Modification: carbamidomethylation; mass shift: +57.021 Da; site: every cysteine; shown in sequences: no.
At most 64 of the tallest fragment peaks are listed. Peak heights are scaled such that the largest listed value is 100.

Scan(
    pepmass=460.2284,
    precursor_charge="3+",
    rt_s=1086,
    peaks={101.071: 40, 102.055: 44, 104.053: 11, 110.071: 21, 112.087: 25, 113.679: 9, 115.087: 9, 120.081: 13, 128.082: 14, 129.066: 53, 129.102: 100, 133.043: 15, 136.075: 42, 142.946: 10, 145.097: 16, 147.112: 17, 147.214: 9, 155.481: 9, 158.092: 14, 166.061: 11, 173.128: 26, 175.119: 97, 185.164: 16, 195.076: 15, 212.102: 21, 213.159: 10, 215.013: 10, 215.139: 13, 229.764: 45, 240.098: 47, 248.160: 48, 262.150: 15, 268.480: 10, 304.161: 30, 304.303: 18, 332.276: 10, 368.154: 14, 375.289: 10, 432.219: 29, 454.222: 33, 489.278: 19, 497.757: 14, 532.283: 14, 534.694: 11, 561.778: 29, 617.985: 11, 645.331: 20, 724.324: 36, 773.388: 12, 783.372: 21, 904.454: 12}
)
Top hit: QQELRYEQER
Conf.: 0.99
Modifications: none
Calculated monoisotopic mass: 1377.6637 Da
Precursor error: -0.2 ppm
Observed mass: 1377.663 Da
Stretches of unproven order: E3-R5, Y6-E7
Marked peaks: y(1) +R (175.119), y(2) +E (304.161), y(3) +Q (432.219), y(5) +YE (724.324), y(8)^2+ +ELR (561.778), y(1)-NH3 (158.092), b(2)-NH3 (240.098), b(3)-H2O (368.154), a(1) (101.071), precursor-H2O^3+ (454.222), imm E (102.055), imm R-NH3 (112.087), imm Y (136.075)

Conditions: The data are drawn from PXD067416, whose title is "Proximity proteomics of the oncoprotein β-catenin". Sample from Homo sapiens. Experimental condition: strain: HEK293T; material: cells, streptavidin pull-down of biotinylated proteins; treatment: biotin; dose: 500 µM biotin; time: 3 h biotin labelling; medium: DMEM with 10% fetal bovine serum. Digestion protease: trypsin. Instrument = LTQ Orbitrap Velos; fragmentation = HCD.